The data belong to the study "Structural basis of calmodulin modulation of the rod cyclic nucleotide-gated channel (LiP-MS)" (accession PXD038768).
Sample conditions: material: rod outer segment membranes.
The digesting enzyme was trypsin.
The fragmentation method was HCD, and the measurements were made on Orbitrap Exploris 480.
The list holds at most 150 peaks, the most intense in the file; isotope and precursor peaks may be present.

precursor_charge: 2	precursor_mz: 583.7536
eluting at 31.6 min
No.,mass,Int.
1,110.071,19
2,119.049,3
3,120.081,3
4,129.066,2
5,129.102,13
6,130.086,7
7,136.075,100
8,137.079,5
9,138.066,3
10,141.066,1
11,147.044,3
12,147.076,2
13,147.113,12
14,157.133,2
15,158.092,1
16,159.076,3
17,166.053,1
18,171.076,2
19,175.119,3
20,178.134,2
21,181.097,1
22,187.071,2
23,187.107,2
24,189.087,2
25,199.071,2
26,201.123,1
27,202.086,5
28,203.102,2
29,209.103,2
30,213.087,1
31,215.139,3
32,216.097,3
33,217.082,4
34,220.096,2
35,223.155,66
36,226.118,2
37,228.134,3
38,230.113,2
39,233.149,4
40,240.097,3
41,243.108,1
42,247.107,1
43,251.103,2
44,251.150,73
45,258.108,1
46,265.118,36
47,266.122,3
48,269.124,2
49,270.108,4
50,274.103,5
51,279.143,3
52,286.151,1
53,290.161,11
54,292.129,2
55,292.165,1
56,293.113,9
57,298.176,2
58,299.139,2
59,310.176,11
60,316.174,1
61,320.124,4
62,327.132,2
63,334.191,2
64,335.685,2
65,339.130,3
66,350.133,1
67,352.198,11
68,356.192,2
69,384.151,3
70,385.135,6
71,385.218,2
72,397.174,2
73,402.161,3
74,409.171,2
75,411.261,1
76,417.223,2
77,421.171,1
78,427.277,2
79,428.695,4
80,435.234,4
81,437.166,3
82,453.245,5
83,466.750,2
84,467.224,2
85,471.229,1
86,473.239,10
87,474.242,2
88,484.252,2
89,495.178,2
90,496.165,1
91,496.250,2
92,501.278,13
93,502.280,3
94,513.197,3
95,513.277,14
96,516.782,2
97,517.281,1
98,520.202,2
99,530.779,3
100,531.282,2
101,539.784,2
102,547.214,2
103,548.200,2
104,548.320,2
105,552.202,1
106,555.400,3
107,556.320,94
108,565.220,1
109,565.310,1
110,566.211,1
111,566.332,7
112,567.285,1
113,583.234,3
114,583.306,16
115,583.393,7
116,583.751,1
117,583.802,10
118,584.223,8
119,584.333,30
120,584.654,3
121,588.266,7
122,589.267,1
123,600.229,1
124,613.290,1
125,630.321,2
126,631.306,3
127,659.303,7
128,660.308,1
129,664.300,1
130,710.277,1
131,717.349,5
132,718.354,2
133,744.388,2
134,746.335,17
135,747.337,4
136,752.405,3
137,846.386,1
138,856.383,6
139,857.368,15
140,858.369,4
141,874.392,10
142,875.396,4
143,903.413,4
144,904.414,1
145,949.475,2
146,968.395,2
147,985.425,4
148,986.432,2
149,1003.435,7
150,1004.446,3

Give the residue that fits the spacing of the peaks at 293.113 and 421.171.
A residue mass of 128.059, that of glutamine (Q), matches the observed gap of 128.058.

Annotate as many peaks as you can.
147.113 = y1 +K, 310.176 = y2 +Y, 473.239 = y3 +Y, 588.266 = y4 +D, 659.303 = y5 +A, 746.335 = y6 +S, 874.392 = y7 +Q, 1003.435 = y8 +E, 293.113 = b2 +YE, 421.171 = b3 +Q, 129.102 = y1-H2O, 130.086 = y1-NH3, 292.165 = y2-H2O, 856.383 = y7-H2O, 857.368 = y7-NH3, 428.695 = y7-H2O 2+, 985.425 = y8-H2O, 265.118 = a2, 583.751 = precursor 2+, 274.103 = int SAD, 350.133 = int ADY, 402.161 = int QSAD, 437.166 = int SADY, 513.197 = int ADYY, 136.075 = immonium Y, 137.079 = immonium Y isotope, 266.122 = a2 isotope, 474.242 = y3 isotope, 589.267 = y4 isotope, 660.308 = y5 isotope, 747.337 = y6 isotope, 858.369 = y7-NH3 isotope, 875.396 = y7 isotope, 986.432 = y8-H2O isotope, 1004.446 = y8 isotope

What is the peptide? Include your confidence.
#1 YEQSADYYK	firm

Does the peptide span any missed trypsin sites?
The peptide contains none.

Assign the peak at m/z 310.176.
Ion: y2. m/z: 310.176. Corresponds to the last 2 residues (YK), charge 1+.

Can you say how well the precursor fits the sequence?
Using the theoretical m/z of 583.7537, one obtains an error of -0.1 ppm.